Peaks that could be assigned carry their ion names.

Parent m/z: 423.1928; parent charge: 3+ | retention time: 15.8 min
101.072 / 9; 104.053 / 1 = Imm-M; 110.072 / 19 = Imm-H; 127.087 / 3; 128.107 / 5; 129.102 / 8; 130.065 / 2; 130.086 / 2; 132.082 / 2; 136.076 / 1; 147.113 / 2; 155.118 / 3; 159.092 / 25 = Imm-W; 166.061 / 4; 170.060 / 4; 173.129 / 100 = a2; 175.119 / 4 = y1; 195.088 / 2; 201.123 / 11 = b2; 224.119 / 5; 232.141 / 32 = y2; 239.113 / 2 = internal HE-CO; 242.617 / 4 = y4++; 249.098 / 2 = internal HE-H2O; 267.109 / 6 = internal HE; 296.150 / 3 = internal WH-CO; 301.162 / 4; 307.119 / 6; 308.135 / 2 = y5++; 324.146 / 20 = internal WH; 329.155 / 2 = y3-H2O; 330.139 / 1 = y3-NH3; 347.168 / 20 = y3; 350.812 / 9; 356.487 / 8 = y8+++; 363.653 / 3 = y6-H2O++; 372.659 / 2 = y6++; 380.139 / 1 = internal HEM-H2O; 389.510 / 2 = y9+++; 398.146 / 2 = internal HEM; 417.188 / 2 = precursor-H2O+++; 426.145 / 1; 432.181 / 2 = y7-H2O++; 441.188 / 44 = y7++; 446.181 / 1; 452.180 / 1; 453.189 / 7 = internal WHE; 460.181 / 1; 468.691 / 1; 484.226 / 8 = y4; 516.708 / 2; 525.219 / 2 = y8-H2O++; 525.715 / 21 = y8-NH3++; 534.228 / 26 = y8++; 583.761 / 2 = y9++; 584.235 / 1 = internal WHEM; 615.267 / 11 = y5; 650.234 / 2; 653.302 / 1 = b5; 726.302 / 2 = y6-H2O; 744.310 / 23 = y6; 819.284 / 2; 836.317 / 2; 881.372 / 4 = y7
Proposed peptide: TVWHEMHN(+0.98)GR
How sure: almost certain
Modified residues: deamidation on N8
From protein: Aconitate hydratase (acnA, A0A6L9JSY9)
Protein's organism: Photorhabdus laumondii
Precursor neutral mass: 1266.557 Da

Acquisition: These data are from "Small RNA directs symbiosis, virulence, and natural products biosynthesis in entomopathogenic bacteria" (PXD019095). Species sampled: Photorhabdus laumondii. The protein sample was treated with trypsin for digestion. The peptides were measured on Q Exactive.